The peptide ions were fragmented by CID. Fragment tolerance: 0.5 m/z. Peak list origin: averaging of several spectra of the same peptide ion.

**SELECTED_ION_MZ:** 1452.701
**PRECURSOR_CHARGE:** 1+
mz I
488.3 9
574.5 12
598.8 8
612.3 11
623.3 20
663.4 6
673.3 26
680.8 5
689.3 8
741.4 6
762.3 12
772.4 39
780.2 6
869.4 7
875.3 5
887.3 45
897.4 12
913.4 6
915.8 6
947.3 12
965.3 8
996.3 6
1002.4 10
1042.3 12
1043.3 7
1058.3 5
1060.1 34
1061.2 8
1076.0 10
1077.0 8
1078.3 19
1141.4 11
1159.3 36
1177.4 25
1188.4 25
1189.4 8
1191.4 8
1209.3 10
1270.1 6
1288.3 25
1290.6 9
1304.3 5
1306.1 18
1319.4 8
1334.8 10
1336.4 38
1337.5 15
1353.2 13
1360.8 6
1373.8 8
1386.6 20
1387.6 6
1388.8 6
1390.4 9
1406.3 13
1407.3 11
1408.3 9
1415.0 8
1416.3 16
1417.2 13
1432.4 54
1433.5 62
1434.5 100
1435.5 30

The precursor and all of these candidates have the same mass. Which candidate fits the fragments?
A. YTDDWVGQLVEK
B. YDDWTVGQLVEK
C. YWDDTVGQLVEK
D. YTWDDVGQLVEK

The answer is YTWDDVGQLVEK, option D.

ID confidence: very strong, 99%
Explained peaks:
673.3,y6+
772.4,y7+
780.2,b6+
887.3,y8+
947.3,b8-H2O+
965.3,b8+
1002.4,y9+
1078.3,b9+
1159.3,b10-H2O+
1177.4,b10+
1188.4,y10+
1189.4,y10+ M+1
1434.5,precursor-H2O+